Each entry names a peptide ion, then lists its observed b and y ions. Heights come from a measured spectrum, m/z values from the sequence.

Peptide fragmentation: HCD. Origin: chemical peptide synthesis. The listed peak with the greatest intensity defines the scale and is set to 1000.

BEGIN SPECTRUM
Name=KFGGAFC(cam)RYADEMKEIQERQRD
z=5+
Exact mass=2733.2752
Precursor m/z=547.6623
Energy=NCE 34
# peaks
134.045 : 91 <y1>
276.171 : 74 <b2>
287.656 : 166 <y4^2+>
290.146 : 30 <y2>
333.192 : 12 <b3>
352.178 : 28 <y5^2+>
390.214 : 22 <b4>
401.214 : 125 <y9^3+>
416.207 : 65 <y6^2+>
418.204 : 71 <y3>
444.894 : 326 <y10^3+>
461.251 : 49 <b5>
462.729 : 33 <b8^2+>
472.749 : 433 <y7^2+>
487.909 : 97 <y11^3+>
526.251 : 35 <y12^3+>
537.270 : 1000 <y8^2+>
544.261 : 261 <b9^2+>
549.930 : 19 <y13^3+>
574.306 : 18 <y4>
579.779 : 23 <b10^2+>
601.318 : 648 <y9^2+>
604.284 : 20 <y14^3+>
608.319 : 11 <b6>
635.299 : 17 <b16^3+>
637.293 : 198 <b11^2+>
656.318 : 49 <y15^3+>
666.838 : 167 <y10^2+>
701.814 : 120 <b12^2+>
709.662 : 172 <y16^3+>
731.359 : 146 <y11^2+>
758.685 : 234 <y17^3+>
768.350 : 12 <b7>
782.364 : 193 <y18^3+>
788.873 : 97 <y12^2+>
801.371 : 307 <y19^3+>
815.719 : 30 <b20^3+>
820.378 : 739 <y20^3+>
824.391 : 61 <y13^2+>
905.923 : 27 <y14^2+>
END SPECTRUM

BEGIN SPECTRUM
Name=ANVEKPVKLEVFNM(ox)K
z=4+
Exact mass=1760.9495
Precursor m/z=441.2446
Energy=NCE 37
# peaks
147.113 : 1000 <y1>
186.087 : 542 <b2>
285.156 : 47 <b3>
294.148 : 354 <y2>
408.191 : 419 <y3>
512.778 : 116 <y8^2+>
555.260 : 376 <y4>
610.839 : 177 <y10^2+>
654.328 : 237 <y5>
674.886 : 60 <y11^2+>
739.408 : 47 <y12^2+>
783.371 : 175 <y6>
896.455 : 144 <y7>
1024.550 : 81 <y8>
END SPECTRUM

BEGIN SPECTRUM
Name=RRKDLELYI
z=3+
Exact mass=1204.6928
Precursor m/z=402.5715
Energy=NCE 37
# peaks
132.102 : 410 <y1>
221.156 : 42 <b3^2+>
278.669 : 692 <b4^2+>
295.165 : 51 <y2>
313.210 : 44 <b2>
335.211 : 139 <b5^2+>
399.733 : 1000 <b6^2+>
456.275 : 260 <b7^2+>
537.806 : 66 <b8^2+>
798.458 : 134 <b6>
911.542 : 49 <b7>
END SPECTRUM

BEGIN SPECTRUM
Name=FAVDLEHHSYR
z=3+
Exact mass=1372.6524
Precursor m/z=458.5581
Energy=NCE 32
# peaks
175.119 : 374 <y1>
219.113 : 468 <b2>
281.640 : 107 <y4^2+>
338.182 : 94 <y2>
350.170 : 545 <y5^2+>
414.691 : 173 <y6^2+>
425.214 : 492 <y3>
471.233 : 472 <y7^2+>
528.747 : 911 <y8^2+>
562.273 : 1000 <y4>
578.281 : 772 <y9^2+>
613.799 : 544 <y10^2+>
699.332 : 782 <y5>
828.375 : 403 <y6>
941.459 : 186 <y7>
1056.486 : 305 <y8>
END SPECTRUM

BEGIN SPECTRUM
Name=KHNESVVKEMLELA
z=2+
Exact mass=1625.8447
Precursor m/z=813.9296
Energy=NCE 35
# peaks
203.139 : 321 <y2>
266.161 : 575 <b2>
332.182 : 37 <y3>
380.204 : 93 <b3>
461.759 : 78 <b8^2+>
509.247 : 208 <b4>
526.280 : 402 <b9^2+>
591.800 : 180 <b10^2+>
596.279 : 180 <b5>
648.342 : 191 <b11^2+>
695.347 : 490 <b6>
705.349 : 90 <y6>
712.864 : 185 <b12^2+>
749.882 : 60 <y13^2+>
769.406 : 104 <b13^2+>
794.416 : 1000 <b7>
833.444 : 140 <y7>
922.510 : 120 <b8>
932.512 : 49 <y8>
1031.581 : 51 <y9>
1051.553 : 131 <b9>
1182.594 : 82 <b10>
END SPECTRUM

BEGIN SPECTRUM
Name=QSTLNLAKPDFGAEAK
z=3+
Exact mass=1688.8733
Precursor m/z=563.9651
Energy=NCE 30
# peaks
147.113 : 590 <y1>
216.098 : 116 <b2>
218.150 : 324 <y2>
417.703 : 195 <y8^2+>
475.251 : 180 <y5>
481.751 : 332 <y9^2+>
573.811 : 271 <y11^2+>
622.320 : 507 <y6>
630.833 : 582 <y12^2+>
687.375 : 301 <y13^2+>
728.394 : 165 <b7>
737.346 : 113 <y7>
737.899 : 269 <y14^2+>
772.391 : 114 <b15^2+>
781.415 : 305 <y15^2+>
834.399 : 1000 <y8>
962.494 : 190 <y9>
END SPECTRUM

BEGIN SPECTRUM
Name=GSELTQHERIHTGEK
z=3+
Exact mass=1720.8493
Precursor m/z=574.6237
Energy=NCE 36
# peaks
145.061 : 232 <b2>
147.113 : 233 <y1>
274.103 : 195 <b3>
276.155 : 35 <y2>
333.177 : 208 <y3>
420.738 : 54 <y7^2+>
434.225 : 305 <y4>
485.259 : 60 <y8^2+>
553.789 : 334 <y9^2+>
571.283 : 129 <y5>
617.818 : 244 <y10^2+>
668.342 : 1000 <y11^2+>
684.367 : 64 <y6>
724.884 : 716 <y12^2+>
789.405 : 358 <y13^2+>
840.469 : 102 <y7>
969.511 : 105 <y8>
1106.570 : 108 <y9>
END SPECTRUM

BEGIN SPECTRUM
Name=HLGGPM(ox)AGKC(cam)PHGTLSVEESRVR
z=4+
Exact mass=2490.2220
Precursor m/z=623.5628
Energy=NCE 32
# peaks
175.119 : 476 <y1>
251.150 : 983 <b2>
259.164 : 220 <y4^2+>
308.172 : 107 <b3>
457.244 : 129 <y12^3+>
609.281 : 102 <b6>
616.833 : 269 <y11^2+>
680.318 : 110 <b7>
685.363 : 136 <y12^2+>
709.686 : 160 <y19^3+>
728.693 : 126 <y20^3+>
733.889 : 801 <y13^2+>
747.700 : 1000 <y21^3+>
785.395 : 315 <y22^3+>
809.385 : 207 <b16^2+>
813.904 : 314 <y14^2+>
877.952 : 111 <y15^2+>
906.463 : 151 <y16^2+>
941.981 : 249 <y17^2+>
END SPECTRUM

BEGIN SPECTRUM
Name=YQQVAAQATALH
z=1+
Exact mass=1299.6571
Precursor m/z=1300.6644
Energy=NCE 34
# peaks
156.077 : 873 <y1>
269.161 : 391 <y2>
292.129 : 824 <b2>
340.198 : 237 <y3>
420.188 : 1000 <b3>
441.246 : 370 <y4>
512.283 : 342 <y5>
519.256 : 430 <b4>
590.293 : 330 <b5>
640.341 : 129 <y6>
661.330 : 295 <b6>
711.378 : 230 <y7>
782.416 : 190 <y8>
789.389 : 151 <b7>
860.426 : 159 <b8>
881.484 : 68 <y9>
961.474 : 64 <b9>
1009.543 : 28 <y10>
1032.511 : 53 <b10>
1145.595 : 45 <b11>
END SPECTRUM

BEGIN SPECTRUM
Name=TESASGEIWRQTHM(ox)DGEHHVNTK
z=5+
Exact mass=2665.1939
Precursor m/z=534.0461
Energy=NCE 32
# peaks
147.113 : 183 <y1>
231.098 : 564 <b2>
248.160 : 144 <y2>
299.669 : 199 <y5^2+>
318.130 : 58 <b3>
362.203 : 144 <y3>
368.198 : 87 <y6^2+>
461.230 : 102 <y8^2+>
461.272 : 133 <y4>
592.262 : 65 <y10^2+>
598.331 : 123 <y5>
631.292 : 106 <y15^3+>
668.987 : 218 <y16^3+>
712.001 : 55 <y17^3+>
731.008 : 343 <y18^3+>
735.390 : 63 <y6>
742.350 : 60 <b13^2+>
760.019 : 1000 <y19^3+>
783.698 : 74 <y20^3+>
921.454 : 75 <y8>
946.434 : 56 <y15^2+>
1036.481 : 61 <y9>
END SPECTRUM

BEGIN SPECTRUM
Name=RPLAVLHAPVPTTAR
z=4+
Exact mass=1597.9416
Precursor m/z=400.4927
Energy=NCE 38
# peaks
175.119 : 290 <y1>
246.156 : 104 <y2>
254.161 : 62 <b2>
273.156 : 59 <y5^2+>
325.721 : 8 <b6^2+>
347.204 : 222 <y3>
367.245 : 75 <b3>
394.250 : 610 <b7^2+>
429.769 : 274 <b8^2+>
438.282 : 189 <b4>
448.251 : 317 <y4>
478.295 : 61 <b9^2+>
537.351 : 276 <b5>
545.304 : 187 <y5>
650.435 : 1000 <b6>
741.425 : 9 <y7>
787.494 : 85 <b7>
858.531 : 83 <b8>
END SPECTRUM